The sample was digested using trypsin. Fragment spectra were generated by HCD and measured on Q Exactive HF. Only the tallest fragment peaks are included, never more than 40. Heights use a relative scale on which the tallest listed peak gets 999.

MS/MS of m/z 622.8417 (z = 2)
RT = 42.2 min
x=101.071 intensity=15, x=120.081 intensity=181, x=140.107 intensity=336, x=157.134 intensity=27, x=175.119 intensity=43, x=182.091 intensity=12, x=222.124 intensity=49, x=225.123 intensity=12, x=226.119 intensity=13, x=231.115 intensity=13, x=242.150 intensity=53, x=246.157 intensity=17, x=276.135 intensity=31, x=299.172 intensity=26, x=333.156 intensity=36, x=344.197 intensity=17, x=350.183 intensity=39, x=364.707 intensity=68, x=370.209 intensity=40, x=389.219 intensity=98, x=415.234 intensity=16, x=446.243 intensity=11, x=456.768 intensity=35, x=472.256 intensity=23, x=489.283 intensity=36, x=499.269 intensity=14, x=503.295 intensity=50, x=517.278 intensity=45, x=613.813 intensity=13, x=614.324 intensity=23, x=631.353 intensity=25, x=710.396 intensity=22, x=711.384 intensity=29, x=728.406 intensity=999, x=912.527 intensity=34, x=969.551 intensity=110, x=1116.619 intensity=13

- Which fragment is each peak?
  175.119 is y1 +R | 246.157 is y2 +A | 503.295 is y5 +GTV | 631.353 is y6 +Q | 728.406 is y7 +P | 364.707 is y7++ | 912.527 is y8 +K[+56.0262] | 456.768 is y8++ | 969.551 is y9 +G | 1116.619 is y10 +F | 276.135 is b3 +GAF | 333.156 is b4 +G | 517.278 is b5 +K[+56.0262] | 710.396 is y7-H2O | 711.384 is y7-NH3 | 499.269 is b5-H2O | 101.071 is a2 | 489.283 is a5 | 226.119 is PQ internal | 242.150 is GK[+56.0262] internal | 389.219 is FGK[+56.0262] internal | 120.081 is imm. F

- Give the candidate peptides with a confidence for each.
  GAFGK[+56.0262]PQGTVAR, 90%